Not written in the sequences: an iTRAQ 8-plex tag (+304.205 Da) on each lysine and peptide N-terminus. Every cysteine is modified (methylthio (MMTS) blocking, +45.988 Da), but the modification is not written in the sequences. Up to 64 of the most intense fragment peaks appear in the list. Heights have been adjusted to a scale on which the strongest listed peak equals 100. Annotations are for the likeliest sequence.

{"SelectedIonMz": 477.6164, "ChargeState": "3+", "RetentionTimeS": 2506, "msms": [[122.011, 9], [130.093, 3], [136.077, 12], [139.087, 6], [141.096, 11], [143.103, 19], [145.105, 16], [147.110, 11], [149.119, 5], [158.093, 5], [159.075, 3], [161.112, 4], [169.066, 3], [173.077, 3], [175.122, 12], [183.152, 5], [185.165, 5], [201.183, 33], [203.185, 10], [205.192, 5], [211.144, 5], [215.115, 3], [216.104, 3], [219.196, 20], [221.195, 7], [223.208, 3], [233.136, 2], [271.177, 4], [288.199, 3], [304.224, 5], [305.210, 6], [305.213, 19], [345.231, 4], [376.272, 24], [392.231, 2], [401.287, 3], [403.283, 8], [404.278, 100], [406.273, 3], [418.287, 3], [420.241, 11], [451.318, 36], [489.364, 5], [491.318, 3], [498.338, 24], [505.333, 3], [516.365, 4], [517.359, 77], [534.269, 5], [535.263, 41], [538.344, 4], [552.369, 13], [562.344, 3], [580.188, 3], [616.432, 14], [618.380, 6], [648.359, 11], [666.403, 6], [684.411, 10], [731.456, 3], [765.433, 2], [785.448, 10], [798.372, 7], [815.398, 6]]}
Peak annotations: 305.210 = whole tag | 404.278 = b(1) | 451.318 = y(1) | 489.364 = a(2) | 517.359 = b(2) | 552.369 = y(2) | 616.432 = b(3) | 666.403 = y(3) | 765.433 = b(4) | 798.372 = y(4)-NH3 | 815.398 = y(4)
Possible sequences:
1) VIVCNTK (0.99)
Formula: C48[13C]14H111N15[15N]2O16S2 | Calculated mass: 1429.8247 Da | Mass error: +1.9 ppm | Matched intensity: 38% | Bond coverage: 6 of 6 | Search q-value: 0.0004 | From protein: Galectin-3 (LGALS3, P17931) | Location: 170-176 | Species: Homo sapiens | Measured neutral mass: 1429.827 Da | Order not fixed by the main ion series: none

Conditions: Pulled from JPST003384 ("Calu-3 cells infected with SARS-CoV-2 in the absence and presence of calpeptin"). The sample was taken from Homo sapiens. Sample details: strain: Calu-3; material: cells. The protein sample was treated with trypsin for digestion. Recorded on TripleTOF 5600.